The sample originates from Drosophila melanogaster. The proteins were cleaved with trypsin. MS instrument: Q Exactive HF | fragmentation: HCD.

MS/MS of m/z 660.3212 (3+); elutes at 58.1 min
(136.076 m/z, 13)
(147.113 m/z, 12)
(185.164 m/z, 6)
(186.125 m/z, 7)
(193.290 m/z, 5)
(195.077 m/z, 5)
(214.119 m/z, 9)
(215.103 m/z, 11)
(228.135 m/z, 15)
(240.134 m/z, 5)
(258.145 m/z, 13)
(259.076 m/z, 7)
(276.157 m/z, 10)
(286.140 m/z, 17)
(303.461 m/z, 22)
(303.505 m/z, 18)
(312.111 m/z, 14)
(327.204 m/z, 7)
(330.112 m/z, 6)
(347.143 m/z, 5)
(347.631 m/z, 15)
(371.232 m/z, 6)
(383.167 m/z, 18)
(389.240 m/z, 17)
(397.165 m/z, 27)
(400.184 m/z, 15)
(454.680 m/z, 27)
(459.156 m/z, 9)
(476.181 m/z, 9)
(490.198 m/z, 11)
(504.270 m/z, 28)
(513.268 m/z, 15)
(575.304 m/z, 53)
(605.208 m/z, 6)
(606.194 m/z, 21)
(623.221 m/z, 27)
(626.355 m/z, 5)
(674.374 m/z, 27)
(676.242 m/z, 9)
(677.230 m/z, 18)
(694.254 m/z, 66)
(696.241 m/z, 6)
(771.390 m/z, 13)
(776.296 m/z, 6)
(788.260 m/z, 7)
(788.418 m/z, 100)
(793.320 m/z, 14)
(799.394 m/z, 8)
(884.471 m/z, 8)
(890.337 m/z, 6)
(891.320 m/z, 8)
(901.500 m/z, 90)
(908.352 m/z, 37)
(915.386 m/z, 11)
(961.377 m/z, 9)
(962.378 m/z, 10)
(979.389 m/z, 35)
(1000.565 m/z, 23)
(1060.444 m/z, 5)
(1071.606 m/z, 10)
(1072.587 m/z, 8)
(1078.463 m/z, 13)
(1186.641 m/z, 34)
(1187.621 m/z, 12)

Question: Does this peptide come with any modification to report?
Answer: Yes. Mods: oxidation on M2 and oxidation on M5.

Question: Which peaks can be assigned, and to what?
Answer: y(1) +K (147.113) | y(2) +E (276.157) | y(3) +I (389.240) | y(4) +D (504.270) | y(5) +A (575.304) | y(6) +V (674.374) | y(7) +N (788.418) | y(8) +L (901.500) | y(9) +V (1000.565) | y(10) +A (1071.606) | y(11) +D (1186.641) | b(3) +QM[Oxidation]A (347.143) | b(4) +E (476.181) | b(5) +M[Oxidation] (623.221) | b(6) +A (694.254) | b(7) +V (793.320) | b(8) +D (908.352) | b(9) +A (979.389) | b(10) +V (1078.463) | y(2)-H2O (258.145) | y(3)-H2O (371.232) | y(7)-NH3 (771.390) | y(8)-NH3 (884.471) | b(2)-NH3 (259.076) | b(3)-NH3 (330.112) | b(4)-NH3 (459.156) | b(5)-H2O (605.208) | b(5)-NH3 (606.194) | b(6)-H2O (676.242) | b(6)-NH3 (677.230) | b(7)-NH3 (776.296) | b(8)-H2O (890.337) | b(8)-NH3 (891.320) | b(9)-CH4SO (915.386) | b(9)-H2O (961.377) | b(9)-NH3 (962.378) | b(10)-H2O (1060.444) | internal-NV-CO (186.125) | internal-NV (214.119) | internal-VD (215.103) | internal-LN (228.135) | internal-AVD (286.140) | internal-VLN (327.204) | internal-NVAD (400.184)

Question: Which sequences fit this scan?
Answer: QM[Oxidation]AEM[Oxidation]AVDAVLNVADIEK - firm

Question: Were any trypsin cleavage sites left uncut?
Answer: No site was missed.

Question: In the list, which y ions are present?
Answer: y1, y2, y3, y4, y5, y6, y7, y8, y9, y10 and y11.

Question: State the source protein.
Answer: T-complex protein 1 subunit epsilon (CCT5, Q7KKI0), residues 185 to 202 (not unique: other genes encoding it, 1).